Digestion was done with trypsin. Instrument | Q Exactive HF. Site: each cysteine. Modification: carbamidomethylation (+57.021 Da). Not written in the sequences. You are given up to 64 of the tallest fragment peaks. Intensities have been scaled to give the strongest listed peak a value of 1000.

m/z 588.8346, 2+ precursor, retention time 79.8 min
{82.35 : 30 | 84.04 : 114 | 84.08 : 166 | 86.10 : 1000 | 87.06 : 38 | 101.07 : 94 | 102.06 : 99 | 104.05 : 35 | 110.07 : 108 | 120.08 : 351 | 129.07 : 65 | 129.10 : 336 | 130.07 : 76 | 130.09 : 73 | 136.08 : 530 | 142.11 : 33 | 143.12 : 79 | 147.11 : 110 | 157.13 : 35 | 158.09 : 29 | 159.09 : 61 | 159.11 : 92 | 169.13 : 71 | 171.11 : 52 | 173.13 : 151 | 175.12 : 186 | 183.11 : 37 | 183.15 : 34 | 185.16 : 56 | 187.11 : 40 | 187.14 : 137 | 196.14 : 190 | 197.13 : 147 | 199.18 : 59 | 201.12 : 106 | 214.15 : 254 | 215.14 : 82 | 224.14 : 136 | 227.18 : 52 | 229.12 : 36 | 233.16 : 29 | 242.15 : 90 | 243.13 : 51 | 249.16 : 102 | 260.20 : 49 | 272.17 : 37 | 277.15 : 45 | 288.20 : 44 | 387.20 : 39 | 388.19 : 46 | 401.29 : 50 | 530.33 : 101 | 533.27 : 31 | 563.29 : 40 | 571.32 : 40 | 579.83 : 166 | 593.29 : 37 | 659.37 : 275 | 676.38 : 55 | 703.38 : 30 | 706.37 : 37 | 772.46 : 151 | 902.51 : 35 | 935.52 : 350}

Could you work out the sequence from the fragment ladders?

With a charge of 2+, the precursor at m/z 588.8346 amounts to 1175.655 Da as a neutral molecule.

y-ion ladder, read starting at the C-terminus, from H2O plus a proton (19.018):
y1 175.12: +156.10 = R
y2 288.20: +113.08 = L/I
y3 401.29: +113.09 = L/I
y4 530.33: +129.04 = E
y5 659.37: +129.04 = E
y6 772.46: +113.09 = L/I
y7 935.52: +163.06 = Y
Taking the last y ion from MH+ leaves 241.14 = a gap, perhaps L/I + Q

These steps get as far as (241.14 Da)YLEELLR, leaving the gaps open. Leu and Ile weigh the same, so both are written L.

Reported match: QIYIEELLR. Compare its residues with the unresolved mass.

241.14 = QI (calculated 241.143)
Calculated mass 1175.655 Da; observed 1175.655 Da.

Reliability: firm, 99%
Peak assignments:
  175.12 y1 +R
  288.20 y2 +L
  401.29 y3 +L
  530.33 y4 +E
  659.37 y5 +E
  772.46 y6 +I
  935.52 y7 +Y
  242.15 b2 +QI
  158.09 y1-NH3
  224.14 b2-H2O
  387.20 b3-H2O
  388.19 b3-NH3
  101.07 a1
  214.15 a2
  579.83 parent-H2O^2+
  199.18 int. LL-CO
  215.14 int. IE-CO
  227.18 int. LL
  243.13 int. IE
  249.16 int. IY-CO
  277.15 int. IY
  84.04 imm E-H2O
  86.10 imm L/I
  102.06 imm E
  136.08 imm Y